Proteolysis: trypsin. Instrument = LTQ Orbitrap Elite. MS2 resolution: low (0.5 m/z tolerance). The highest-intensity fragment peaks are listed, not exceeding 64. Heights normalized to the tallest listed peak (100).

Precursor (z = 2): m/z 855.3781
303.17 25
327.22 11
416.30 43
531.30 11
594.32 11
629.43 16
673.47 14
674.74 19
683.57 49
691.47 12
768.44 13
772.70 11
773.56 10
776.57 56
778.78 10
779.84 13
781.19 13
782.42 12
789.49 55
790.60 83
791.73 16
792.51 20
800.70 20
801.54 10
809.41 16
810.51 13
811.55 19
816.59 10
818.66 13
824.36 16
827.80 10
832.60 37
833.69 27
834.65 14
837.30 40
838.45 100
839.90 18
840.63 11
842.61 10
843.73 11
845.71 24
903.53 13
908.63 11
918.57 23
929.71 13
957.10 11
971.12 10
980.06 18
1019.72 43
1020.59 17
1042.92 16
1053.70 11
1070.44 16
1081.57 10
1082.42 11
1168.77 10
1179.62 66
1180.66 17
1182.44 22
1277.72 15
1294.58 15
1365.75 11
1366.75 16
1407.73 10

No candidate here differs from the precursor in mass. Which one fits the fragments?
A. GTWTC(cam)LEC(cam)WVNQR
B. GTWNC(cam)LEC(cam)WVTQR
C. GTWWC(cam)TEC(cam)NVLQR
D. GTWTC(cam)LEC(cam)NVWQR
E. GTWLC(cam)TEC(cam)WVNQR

Option C.

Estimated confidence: confident, 99%
Assignments: 303.17: y_2 | 416.30: y_3 | 629.43: y_5 | 789.49: y_6 | 918.57: y_7 | 1019.72: y_8 | 1179.62: y_9 | 1365.75: y_10 | 683.57: y_10^2 | 776.57: y_11^2 | 531.30: b_4 | 691.47: b_5 | 792.51: b_6 | 1081.57: b_8 | 1294.58: b_10 | 1407.73: b_11 | 327.22: b_3-18 | 1020.59: y_8 iso1 | 1180.66: y_9 iso1